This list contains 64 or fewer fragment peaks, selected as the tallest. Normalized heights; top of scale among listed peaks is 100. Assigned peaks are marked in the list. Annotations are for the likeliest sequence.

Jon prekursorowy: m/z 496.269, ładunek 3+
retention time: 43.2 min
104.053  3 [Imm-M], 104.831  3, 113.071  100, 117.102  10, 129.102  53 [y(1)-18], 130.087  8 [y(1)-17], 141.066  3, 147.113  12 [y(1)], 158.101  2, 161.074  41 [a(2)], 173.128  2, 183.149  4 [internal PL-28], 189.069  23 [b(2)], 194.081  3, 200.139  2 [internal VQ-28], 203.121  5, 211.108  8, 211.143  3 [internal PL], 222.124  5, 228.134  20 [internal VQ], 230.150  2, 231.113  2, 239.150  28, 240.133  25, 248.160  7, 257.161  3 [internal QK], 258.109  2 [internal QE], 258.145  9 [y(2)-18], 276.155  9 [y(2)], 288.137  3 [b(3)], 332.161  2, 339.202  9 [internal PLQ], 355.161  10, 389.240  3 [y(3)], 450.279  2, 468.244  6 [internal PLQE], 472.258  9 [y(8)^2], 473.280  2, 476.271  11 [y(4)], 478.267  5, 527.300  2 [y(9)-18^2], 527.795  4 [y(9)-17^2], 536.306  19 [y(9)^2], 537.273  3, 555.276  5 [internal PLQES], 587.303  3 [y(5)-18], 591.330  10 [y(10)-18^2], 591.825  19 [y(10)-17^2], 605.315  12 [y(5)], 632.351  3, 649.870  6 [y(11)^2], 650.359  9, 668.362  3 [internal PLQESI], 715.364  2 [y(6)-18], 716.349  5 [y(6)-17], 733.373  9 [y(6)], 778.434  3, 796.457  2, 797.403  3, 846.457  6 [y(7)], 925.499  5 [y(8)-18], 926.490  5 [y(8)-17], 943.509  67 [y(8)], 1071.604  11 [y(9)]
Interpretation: GMVQKPLQESIEK
ID confidence: 0.99
Calculated mass: 1485.7861 Da; Intensity explained: 63%; Bonds covered: 11 of 12; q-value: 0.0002; Protein: Uncharacterized protein (PBR_0995, D8DXE7); Protein positions: 115-127

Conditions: The sample was obtained from Segatella baroniae B14. The sample: strain: B14; material: cells; medium: M2-B. Digestion protease: trypsin. MS2 spectra: HCD, acquired on Q Exactive HF.